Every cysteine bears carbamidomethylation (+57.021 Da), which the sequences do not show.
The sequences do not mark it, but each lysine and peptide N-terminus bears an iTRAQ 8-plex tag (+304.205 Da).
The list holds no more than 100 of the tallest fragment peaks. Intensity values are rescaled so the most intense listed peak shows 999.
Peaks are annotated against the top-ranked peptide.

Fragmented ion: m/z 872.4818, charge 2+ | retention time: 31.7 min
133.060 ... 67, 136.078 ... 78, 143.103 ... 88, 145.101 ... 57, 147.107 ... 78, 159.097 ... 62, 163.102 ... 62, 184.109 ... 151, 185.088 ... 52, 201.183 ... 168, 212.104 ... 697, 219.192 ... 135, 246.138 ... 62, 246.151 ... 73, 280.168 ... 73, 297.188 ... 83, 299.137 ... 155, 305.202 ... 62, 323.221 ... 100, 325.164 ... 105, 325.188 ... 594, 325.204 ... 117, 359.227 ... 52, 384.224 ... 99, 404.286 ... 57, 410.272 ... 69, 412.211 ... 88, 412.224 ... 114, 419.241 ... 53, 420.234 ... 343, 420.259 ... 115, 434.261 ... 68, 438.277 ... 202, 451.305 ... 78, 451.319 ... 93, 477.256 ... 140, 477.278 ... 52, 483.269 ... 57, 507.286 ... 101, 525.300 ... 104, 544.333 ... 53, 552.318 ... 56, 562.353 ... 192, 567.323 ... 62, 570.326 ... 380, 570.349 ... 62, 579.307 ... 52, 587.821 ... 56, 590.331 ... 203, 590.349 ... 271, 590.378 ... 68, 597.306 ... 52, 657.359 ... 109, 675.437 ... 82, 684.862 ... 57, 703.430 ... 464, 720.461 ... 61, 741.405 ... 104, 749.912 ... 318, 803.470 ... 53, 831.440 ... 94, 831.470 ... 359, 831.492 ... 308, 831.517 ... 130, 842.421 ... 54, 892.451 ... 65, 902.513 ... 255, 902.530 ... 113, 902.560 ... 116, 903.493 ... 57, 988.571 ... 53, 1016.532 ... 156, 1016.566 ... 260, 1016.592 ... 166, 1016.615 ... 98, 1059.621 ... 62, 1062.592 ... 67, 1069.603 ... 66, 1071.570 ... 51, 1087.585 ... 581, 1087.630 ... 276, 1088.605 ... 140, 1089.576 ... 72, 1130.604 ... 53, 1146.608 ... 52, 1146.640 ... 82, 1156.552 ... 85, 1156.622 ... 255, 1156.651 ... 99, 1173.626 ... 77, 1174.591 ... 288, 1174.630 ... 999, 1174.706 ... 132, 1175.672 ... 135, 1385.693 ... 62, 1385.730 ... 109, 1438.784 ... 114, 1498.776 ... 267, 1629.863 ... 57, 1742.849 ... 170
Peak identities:
| m/z | ion |
|---|---|
| 133.060 | y1 |
| 325.188 | internal-PNL |
| 359.227 | y3 |
| 420.234 | b1 |
| 477.256 | b2 |
| 562.353 | a3 |
| 570.326 | y5 |
| 590.349 | b3 |
| 657.359 | y6 |
| 675.437 | a4 |
| 703.430 | b4 |
| 831.492 | b5 |
| 842.421 | y8 |
| 902.530 | b6 |
| 988.571 | a7 |
| 1016.566 | b7 |
| 1069.603 | b8-H2O |
| 1087.585 | b8 |
| 1146.640 | a9 |
| 1156.622 | b9-H2O |
| 1174.630 | b9 |
| 1385.730 | b11 |
Suggested sequence: DGLLQANASPNLLN
Posterior probability: 99%
Mods: only the fixed ones; Precursor mass error: +1.2 ppm; Explained intensity: 39%; Bond coverage: 11 of 13; Precursor neutral mass: 1742.949 Da

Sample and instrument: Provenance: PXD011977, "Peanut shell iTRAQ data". The analysed material came from Arachis hypogaea. Conditions of this sample: run type: fraction series; material: shell; extract: high-pH reversed-phase peptide fraction; itraq channels: mixed treatment conditions. Proteins were proteolysed with trypsin. The measurements were made on TripleTOF 5600.